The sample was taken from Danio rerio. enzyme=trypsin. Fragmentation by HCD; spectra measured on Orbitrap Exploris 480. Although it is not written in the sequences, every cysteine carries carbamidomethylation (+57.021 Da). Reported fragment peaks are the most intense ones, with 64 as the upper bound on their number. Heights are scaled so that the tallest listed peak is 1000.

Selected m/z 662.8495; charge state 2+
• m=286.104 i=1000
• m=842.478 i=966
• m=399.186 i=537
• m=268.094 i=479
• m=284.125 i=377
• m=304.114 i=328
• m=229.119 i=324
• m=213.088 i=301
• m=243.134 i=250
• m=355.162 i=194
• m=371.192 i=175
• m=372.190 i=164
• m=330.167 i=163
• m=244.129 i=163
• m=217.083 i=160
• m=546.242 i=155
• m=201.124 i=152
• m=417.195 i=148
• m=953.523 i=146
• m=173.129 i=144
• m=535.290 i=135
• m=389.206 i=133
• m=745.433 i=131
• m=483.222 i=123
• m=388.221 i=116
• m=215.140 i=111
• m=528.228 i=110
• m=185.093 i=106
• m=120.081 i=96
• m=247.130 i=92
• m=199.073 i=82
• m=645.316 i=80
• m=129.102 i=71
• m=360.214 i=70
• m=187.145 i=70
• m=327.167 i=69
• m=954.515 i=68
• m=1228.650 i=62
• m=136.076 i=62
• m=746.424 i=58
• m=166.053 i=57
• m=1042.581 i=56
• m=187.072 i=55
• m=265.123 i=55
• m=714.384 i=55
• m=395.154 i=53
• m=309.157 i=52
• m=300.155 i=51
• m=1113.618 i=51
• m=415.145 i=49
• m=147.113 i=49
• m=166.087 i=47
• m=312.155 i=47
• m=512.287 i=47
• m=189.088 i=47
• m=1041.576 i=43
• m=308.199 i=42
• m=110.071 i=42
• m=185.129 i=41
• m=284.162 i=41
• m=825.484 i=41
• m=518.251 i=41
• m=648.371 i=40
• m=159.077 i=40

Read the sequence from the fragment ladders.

Precursor neutral mass is 1323.684 Da (m/z 662.8495, charge state 2+).

y series, read from the C-terminus, beginning at water plus a proton (19.018):
y1 147.113: +128.095 = K
y(n) 388.221: +241.108 = a gap (residues unknown)
y(n) 535.290: +147.069 = F
y(n) 648.371: +113.081 = L/I
y(n) 745.433: +97.062 = P
y(n) 842.478: +97.045 = P
y(n) 1041.576: +199.098 = tentatively A + Q, order unknown
From: last y ion; to: whole peptide (MH+); difference: 283.12 = tentatively P + W, order unknown

The b series goes from the N-terminus, and its starting value is a proton (1.007):
b2 213.088: +212.081 = tentatively D + P, order unknown
b3 284.125: +71.037 = A
b4 355.162: +71.037 = A
b5 483.222: +128.060 = Q

These steps get as far as <gap 212.081>AAQPPLF<gap 241.108>K, leaving the gaps open. Leu and Ile weigh the same, so both are written L.

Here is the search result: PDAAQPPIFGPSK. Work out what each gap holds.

212.081: PD, 212.080 by calculation
241.108: GPS, 241.106 by calculation
Calculated mass 1323.682 Da; observed 1323.684 Da.

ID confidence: confident
Fragment ions: y1 = 147.113, y4 = 388.221, y5 = 535.290, y6 = 648.371, y7 = 745.433, y8 = 842.478, y10 = 1041.576, b2 = 213.088, b3 = 284.125, b4 = 355.162, b5 = 483.222, y1-H2O = 129.102, y4-NH3 = 371.192, y10-H2O²⁺ = 512.287, a2 = 185.093, a4 = 327.167, internal PPI = 308.199, Imm-F = 120.081